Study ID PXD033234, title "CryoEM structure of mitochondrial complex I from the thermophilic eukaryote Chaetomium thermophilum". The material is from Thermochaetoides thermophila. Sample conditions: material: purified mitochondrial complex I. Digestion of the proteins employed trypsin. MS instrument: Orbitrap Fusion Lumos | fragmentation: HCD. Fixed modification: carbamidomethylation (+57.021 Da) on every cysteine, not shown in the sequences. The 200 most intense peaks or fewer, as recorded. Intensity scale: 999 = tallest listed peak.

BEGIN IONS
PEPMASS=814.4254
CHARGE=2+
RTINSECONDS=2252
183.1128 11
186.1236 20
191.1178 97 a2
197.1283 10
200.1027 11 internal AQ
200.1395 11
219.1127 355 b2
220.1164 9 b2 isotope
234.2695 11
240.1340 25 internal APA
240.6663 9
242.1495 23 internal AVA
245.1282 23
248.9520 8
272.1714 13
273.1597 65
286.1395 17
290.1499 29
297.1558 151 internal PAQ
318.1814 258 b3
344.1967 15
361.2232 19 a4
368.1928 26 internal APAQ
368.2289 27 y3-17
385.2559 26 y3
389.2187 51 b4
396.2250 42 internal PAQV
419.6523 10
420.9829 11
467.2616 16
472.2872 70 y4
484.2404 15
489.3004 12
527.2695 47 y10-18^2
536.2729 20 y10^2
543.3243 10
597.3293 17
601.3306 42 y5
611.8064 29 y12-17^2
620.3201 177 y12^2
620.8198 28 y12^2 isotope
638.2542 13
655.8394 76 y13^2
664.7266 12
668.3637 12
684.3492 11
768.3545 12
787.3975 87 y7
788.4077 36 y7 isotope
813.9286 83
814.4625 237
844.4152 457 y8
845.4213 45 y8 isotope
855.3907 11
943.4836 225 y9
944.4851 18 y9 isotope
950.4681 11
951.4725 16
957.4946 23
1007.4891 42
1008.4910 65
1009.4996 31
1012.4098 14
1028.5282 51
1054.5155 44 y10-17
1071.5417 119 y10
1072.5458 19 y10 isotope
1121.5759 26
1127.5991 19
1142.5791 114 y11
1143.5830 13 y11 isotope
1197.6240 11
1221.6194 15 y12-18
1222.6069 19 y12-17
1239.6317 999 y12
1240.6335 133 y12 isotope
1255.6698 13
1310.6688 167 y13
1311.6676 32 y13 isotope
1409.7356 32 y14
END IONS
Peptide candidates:
1) FAVAPAQVGGEESPLR (confident, 99%)
Modified residues: none
Elemental formula: C72H114N20O23
Intensity explained: 80%
Bond coverage: 11 of 15
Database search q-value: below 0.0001
Protein: Putative rab guanyl-nucleotide exchange factor (CTHT_0000130, G0RXR6)
Neutral mass: 1626.836 Da